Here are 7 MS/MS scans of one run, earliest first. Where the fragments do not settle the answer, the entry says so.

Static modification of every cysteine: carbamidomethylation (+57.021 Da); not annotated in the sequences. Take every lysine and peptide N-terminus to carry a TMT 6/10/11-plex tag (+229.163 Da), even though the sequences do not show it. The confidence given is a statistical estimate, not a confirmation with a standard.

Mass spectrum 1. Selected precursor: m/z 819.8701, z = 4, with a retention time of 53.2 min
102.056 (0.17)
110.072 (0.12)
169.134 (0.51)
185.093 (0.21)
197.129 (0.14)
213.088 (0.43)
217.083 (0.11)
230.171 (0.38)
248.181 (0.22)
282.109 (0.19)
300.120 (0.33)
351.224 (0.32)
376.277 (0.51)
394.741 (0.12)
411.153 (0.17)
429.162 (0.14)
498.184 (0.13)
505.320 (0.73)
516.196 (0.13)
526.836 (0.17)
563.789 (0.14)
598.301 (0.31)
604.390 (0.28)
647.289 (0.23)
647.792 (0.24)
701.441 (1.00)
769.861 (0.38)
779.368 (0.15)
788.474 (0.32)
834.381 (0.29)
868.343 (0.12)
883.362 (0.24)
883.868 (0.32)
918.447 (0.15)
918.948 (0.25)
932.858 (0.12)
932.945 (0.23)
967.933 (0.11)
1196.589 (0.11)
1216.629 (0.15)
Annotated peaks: 376.277: y1 +K, 505.320: y2 +E, 604.390: y3 +V, 701.441: y4 +P, 351.224: y4^2, 788.474: y5 +S, 394.741: y5^2, 1216.629: y9, 563.789: b8-H3PO4^2, 647.289: b9-H3PO4^2, 282.109: internal-PDS-H2O, 300.120: internal-PDS, 429.162: internal-PDSE, 516.196: internal-PDSES, 102.056: imm E, 230.171: whole tag, 647.792: b9-H3PO4^2 isotope
ID: DENERAS(ph)LS(ph)PMDEPVPDSESPVEK as its M+1 isotope
Probability correct: 0.70
Competing matches: DEN(deam)ERAS(ph)LS(ph)PMDEPVPDSESPVEK, probability 0.15
Either deamidation, or the instrument picked a heavier isotope.
Precursor neutral mass: 3275.451 Da (M+1 peak)

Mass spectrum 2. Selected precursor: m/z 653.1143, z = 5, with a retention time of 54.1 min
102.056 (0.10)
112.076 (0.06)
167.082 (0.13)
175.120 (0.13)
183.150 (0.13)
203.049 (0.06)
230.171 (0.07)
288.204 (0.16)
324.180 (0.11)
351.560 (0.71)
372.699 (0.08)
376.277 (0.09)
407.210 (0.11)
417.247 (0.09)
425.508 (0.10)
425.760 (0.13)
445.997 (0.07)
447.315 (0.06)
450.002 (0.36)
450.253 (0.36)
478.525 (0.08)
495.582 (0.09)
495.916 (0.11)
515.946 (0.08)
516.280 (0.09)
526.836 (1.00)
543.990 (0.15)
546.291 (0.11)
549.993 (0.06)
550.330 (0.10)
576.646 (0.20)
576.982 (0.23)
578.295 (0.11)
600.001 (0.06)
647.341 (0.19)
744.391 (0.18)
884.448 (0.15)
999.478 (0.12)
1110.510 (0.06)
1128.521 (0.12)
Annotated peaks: 175.120: y1 +R, 288.204: y2 +L, 417.247: y3 +E, 546.291: y4 +E, 647.341: y5 +T, 744.391: y6 +P, 372.699: y6^2, 515.946: b9^3, 407.210: y7-H3PO4^2, 884.448: y8-H3PO4, 999.478: y9-H3PO4, 1128.521: y10-H3PO4, 526.836: b5-H3PO4^2, 102.056: imm E, 230.171: whole tag, 516.280: b9^3 isotope
ID: ERPKT(ph)PPSNLS(ph)PIEDAS(ph)PTEELR
Probability correct: 0.80
Competing matches: ERPKT(ph)PPS(ph)NLSPIEDAS(ph)PTEELR, probability 0.15
The doubt is over which residue is modified.
Precursor neutral mass: 3260.535 Da

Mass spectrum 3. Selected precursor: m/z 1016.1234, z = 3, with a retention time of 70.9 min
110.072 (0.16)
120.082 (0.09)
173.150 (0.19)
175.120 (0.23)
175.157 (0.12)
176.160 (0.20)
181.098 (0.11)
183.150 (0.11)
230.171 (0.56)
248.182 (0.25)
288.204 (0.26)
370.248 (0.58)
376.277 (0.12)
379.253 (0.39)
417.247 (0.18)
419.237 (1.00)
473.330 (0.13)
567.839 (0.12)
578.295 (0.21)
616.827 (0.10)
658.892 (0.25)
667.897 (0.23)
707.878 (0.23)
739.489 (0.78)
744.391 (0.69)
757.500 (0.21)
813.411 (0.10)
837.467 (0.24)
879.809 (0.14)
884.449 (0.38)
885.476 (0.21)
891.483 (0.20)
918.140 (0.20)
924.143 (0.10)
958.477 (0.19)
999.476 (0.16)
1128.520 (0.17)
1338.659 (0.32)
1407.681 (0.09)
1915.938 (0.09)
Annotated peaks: 175.120: y1 +R, 288.204: y2 +L, 417.247: y3 +E, 744.391: y6 +PTE, 813.411: y7-H3PO4, 884.449: y8-H3PO4, 999.476: y9-H3PO4, 1128.520: y10-H3PO4, 1338.659: y12-H3PO4, 757.500: b3-H3PO4, 837.467: b3-H2O, 379.253: b3-H3PO4^2, 419.237: b3-H2O^2, 616.827: b7-H3PO4^2, 230.171: whole tag
ID: S(ph)KTPPS(ph)NLS(ph)PIEDAS(ph)PTEELR
Probability correct: 0.40
Competing matches: SKT(ph)PPS(ph)NLS(ph)PIEDAS(ph)PTEELR, probability 0.30; S(ph)KT(ph)PPSNLS(ph)PIEDAS(ph)PTEELR, probability 0.30
The doubt is over which residue is modified.
Precursor neutral mass: 3045.348 Da

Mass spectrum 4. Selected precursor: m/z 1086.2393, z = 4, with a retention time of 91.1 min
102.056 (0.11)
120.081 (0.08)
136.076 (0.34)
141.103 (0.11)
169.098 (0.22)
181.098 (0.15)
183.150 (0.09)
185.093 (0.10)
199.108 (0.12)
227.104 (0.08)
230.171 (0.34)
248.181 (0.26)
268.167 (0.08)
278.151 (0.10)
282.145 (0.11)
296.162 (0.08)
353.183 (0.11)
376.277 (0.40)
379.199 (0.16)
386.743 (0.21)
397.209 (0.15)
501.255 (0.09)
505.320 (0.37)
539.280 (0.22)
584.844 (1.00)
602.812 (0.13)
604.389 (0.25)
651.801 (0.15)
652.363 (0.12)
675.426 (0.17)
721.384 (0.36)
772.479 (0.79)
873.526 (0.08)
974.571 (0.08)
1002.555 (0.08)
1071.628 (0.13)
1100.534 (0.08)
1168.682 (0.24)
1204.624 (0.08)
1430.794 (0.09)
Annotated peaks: 376.277: y1 +K, 505.320: y2 +E, 604.389: y3 +V, 675.426: y4 +A, 772.479: y5 +P, 386.743: y5^2, 873.526: y6 +T, 974.571: y7 +T, 1071.628: y8 +P, 1168.682: y9 +P, 584.844: y9^2, 539.280: b3 +GHD, 652.363: b4 +L, 1100.534: b8, 651.801: b10^2 +SD, 721.384: b5-H3PO4, 1002.555: b8-H3PO4, 1204.624: b10-H3PO4, 602.812: b10-H3PO4^2, 1430.794: b12-H3PO4, 141.103: internal-PA-CO, 169.098: internal-PA, 181.098: internal-PT-H2O, 199.108: internal-PT, 268.167: internal-PAV, 278.151: internal-PPT-H2O, 296.162: internal-PPT, 397.209: internal-PPTT, 102.056: imm E, 136.076: imm Y, 230.171: whole tag
ID: GHDLS(ph)PLASDILTNTS(ph)GS(ph)MDEGDDYLPPTTPAVEK
Probability correct: 0.15
Competing matches: GHDLS(ph)PLASDILT(ph)NTS(ph)GSMDEGDDYLPPTTPAVEK, probability 0.10; GHDLS(ph)PLASDILTNT(ph)SGS(ph)MDEGDDYLPPTTPAVEK, probability 0.10; GHDLS(ph)PLASDILTNT(ph)S(ph)GSMDEGDDYLPPTTPAVEK, probability 0.10; another sequence or form, probability 0.55
The doubt is over which residue is modified.
Precursor neutral mass: 4340.928 Da

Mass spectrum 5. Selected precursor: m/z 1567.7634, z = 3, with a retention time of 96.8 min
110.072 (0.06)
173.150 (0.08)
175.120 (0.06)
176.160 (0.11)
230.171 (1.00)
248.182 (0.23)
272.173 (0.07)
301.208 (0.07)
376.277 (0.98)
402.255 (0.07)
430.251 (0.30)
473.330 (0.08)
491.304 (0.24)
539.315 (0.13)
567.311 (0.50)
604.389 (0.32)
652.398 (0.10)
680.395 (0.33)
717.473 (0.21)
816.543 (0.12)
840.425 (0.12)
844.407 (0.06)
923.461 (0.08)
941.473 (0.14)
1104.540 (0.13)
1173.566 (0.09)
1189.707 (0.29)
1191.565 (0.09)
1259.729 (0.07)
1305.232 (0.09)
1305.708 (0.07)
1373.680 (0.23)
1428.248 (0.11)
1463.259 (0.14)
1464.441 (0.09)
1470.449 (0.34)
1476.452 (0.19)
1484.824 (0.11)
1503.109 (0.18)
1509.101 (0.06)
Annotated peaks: 376.277: y1 +K, 491.304: y2 +D, 604.389: y3 +I, 717.473: y4 +I, 816.543: y5 +V, 1189.707: y8 +PFE, 301.208: b1 +A, 430.251: b2 +E, 567.311: b3 +H, 680.395: b4 +I, 840.425: b5 +C, 941.473: b6 +T, 1104.540: b7 +Y, 1191.565: b8 +S, 1484.824: y11-H3PO4, 923.461: b6-H2O, 1173.566: b8-H2O, 1373.680: b10-H3PO4, 402.255: a2, 539.315: a3, 652.398: a4, 110.072: imm H, 230.171: whole tag
ID: AEHICTYSLS(ph)PSELPVASVEKDS(ph)PES(ph)PFEVIIDK
Probability correct: 0.55
Competing matches: AEHICTYSLS(ph)PS(ph)ELPVASVEKDSPES(ph)PFEVIIDK, probability 0.10; AEHICTYSLS(ph)PSELPVAS(ph)VEKDSPES(ph)PFEVIIDK, probability 0.10; another sequence or form, probability 0.25
The doubt is over which residue is modified.
Precursor neutral mass: 4700.268 Da

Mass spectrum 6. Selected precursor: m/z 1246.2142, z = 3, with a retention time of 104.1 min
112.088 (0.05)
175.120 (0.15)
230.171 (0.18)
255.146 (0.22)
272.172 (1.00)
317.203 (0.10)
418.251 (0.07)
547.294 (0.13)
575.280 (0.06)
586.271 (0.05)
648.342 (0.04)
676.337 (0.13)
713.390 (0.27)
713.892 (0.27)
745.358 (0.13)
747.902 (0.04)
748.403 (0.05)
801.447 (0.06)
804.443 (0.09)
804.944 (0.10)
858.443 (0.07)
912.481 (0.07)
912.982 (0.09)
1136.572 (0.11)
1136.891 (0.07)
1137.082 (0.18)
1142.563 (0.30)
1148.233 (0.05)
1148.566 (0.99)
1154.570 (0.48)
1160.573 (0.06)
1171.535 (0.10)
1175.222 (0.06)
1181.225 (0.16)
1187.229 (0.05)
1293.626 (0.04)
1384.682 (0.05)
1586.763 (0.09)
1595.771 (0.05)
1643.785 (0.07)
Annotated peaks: 175.120: y1 +R, 272.172: y2 +P, 575.280: y5 +SSE, 801.447: y7 +LL, 713.390: y12^2, 317.203: b1 +S, 418.251: b2 +T, 547.294: b3 +E, 676.337: b4 +E, 255.146: y2-NH3, 912.481: y8-H2O, 747.902: y13-H3PO4^2, 804.443: y14-H3PO4^2, 1136.572: y20-H3PO4^2, 745.358: b5-H3PO4, 858.443: b6-H3PO4, 648.342: a4, 112.088: imm R-NH3, 230.171: whole tag, 713.892: y12^2 isotope, 748.403: y13-H3PO4^2 isotope, 804.944: y14-H3PO4^2 isotope, 1137.082: y20-H3PO4^2 isotope
ID: STEES(ph)LS(ph)EDAFTESELS(ph)PIREELLSSEPR
Probability correct: 0.85
Competing matches: STEES(ph)LSEDAFT(ph)ESELS(ph)PIREELLSSEPR, probability 0.05
The doubt is over which residue is modified.
Bonds covered: 9 of 28
Precursor neutral mass: 3735.621 Da
Residues the ladder does not order: S5-S17, P18-E22, S25-E27

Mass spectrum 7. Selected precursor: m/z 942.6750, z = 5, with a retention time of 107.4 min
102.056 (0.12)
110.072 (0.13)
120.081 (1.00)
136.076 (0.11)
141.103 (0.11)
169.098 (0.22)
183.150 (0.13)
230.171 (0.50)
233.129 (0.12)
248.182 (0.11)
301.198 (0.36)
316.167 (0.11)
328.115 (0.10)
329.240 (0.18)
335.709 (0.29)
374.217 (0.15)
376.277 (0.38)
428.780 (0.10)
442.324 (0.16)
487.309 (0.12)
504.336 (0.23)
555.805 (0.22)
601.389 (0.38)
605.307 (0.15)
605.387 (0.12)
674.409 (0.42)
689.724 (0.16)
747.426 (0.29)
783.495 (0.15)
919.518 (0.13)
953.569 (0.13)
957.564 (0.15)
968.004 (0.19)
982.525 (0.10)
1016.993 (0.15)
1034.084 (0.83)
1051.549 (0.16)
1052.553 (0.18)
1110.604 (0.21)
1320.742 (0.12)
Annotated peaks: 376.277: y1 +K, 504.336: y2 +Q, 601.389: y3 +P, 301.198: y3^2, 329.240: b1 +V, 442.324: b2 +L, 605.387: b3 +Y, 982.525: b6 +S(ph)PI, 487.309: y2-NH3, 335.709: y4-H3PO4^2, 783.495: y5-H3PO4, 1110.604: y8-H3PO4, 555.805: y8-H3PO4^2, 1320.742: y10-H3PO4, 1034.084: y14-H3PO4^2, 674.409: b4-H3PO4, 1051.549: b7-H3PO4, 1016.993: b16-H3PO4^2, 141.103: internal-PA-CO, 169.098: internal-PA, 316.167: internal-PAF, 328.115: internal-PDD, 605.307: internal-PGHALE, 747.426: internal-PYEK, 957.564: internal-PYEKPL, 102.056: imm E, 110.072: imm H, 120.081: imm F, 136.076: imm Y, 230.171: whole tag, 1052.553: b7-H3PO4 isotope
ID: VLYS(ph)PIS(ph)PLS(ph)PGHALEPAFVPYEKPLPDDIS(ph)PQK
Probability correct: 0.90
Bonds covered: 7 of 33
Precursor neutral mass: 4708.339 Da
Residues the ladder does not order: S4-I6, S7-S31

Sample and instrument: The sample was sourced from Mus musculus. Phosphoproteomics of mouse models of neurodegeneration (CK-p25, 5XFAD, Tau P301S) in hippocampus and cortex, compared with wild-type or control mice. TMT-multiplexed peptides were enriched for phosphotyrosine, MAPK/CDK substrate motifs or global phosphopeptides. Sample conditions: method: TMT labelled, phosphopeptide enrichment, LC-MS/MS. Peptides were generated by digestion with trypsin. Ions fragmented via HCD.